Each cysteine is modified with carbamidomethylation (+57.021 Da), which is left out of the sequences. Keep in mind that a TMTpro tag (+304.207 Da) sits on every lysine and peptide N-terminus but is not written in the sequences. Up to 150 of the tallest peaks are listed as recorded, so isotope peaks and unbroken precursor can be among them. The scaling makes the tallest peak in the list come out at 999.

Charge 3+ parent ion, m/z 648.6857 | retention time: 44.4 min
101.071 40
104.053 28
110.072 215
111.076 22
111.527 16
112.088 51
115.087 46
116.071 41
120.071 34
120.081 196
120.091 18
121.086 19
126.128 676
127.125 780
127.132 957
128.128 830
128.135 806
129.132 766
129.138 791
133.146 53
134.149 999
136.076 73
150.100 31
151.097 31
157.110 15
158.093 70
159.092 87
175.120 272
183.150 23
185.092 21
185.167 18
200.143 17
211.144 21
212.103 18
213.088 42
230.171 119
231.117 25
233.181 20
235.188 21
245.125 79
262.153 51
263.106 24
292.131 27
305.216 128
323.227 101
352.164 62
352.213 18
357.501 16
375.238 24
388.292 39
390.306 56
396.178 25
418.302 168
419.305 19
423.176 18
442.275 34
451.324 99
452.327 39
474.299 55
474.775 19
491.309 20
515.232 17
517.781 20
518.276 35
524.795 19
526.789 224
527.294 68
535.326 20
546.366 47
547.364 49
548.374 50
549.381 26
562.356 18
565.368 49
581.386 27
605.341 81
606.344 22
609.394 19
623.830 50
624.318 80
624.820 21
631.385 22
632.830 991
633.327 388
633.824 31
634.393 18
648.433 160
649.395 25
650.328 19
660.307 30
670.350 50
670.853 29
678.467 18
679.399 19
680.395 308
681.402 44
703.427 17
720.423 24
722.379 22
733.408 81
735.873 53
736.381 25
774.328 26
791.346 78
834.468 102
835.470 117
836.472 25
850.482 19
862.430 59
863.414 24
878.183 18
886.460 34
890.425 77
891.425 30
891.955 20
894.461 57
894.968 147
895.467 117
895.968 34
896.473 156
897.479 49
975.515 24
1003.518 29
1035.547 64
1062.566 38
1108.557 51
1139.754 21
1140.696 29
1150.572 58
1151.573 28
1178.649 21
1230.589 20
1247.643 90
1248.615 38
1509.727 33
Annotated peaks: 175.120 y1 +R, 262.153 y2 +S, 375.238 y3 +I, 474.299 y4 +V, 605.341 y5 +M, 733.408 y6 +Q, 896.473 y7 +Y, 526.789 y8^2 +R, 632.830 y10^2 +PD, 418.302 b1 +I, 565.368 b2 +F, 680.395 b3 +D, 524.795 b6^2 +PDR, 670.350 b8^2 +YQ, 735.873 b9^2 +M, 157.110 y1-H2O, 158.093 y1-NH3, 245.125 y2-NH3, 1035.547 y8-NH3, 517.781 y8-H2O^2, 518.276 y8-NH3^2, 1150.572 y9-NH3, 1247.643 y10-NH3, 623.830 y10-H2O^2, 624.318 y10-NH3^2, 1509.727 y12-NH3, 547.364 b2-H2O, 390.306 a1, 185.092 int(DP-CO), 213.088 int(DP), 231.117 int(MV), 292.131 int(YQ), 101.071 imm(Q), 104.053 imm(M), 112.088 imm(R-NH3), 120.081 imm(F), 136.076 imm(Y), 305.216 cleaved tag, 126.128 tag reporter, 127.125 tag reporter, 127.132 tag reporter, 128.128 tag reporter, 128.135 tag reporter, 129.132 tag reporter, 129.138 tag reporter, 133.146 tag reporter, 134.149 tag reporter, 121.086 imm(F) isotope, 419.305 b1 isotope, 527.294 y8^2 isotope, 606.344 y5 isotope, 624.820 y10-NH3^2 isotope, 633.327 y10^2 isotope, 633.824 y10^2 2nd isotope, 670.853 b8^2 isotope, 681.402 b3 isotope, 736.381 b9^2 isotope, 897.479 y7 isotope, 1151.573 y9-NH3 isotope
Top candidate: IFDPDRYQMVISR, probability 99%
Calculated monoisotopic mass: 1943.0260 Da | Error: +4.8 ppm | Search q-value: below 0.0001 | Taxon: Mus musculus

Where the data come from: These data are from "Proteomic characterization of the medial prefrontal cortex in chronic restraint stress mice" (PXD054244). Organism(s): Mus musculus. Sample conditions: material: medial prefrontal cortex. For digestion, trypsin was used. The instrument was Orbitrap Fusion Lumos.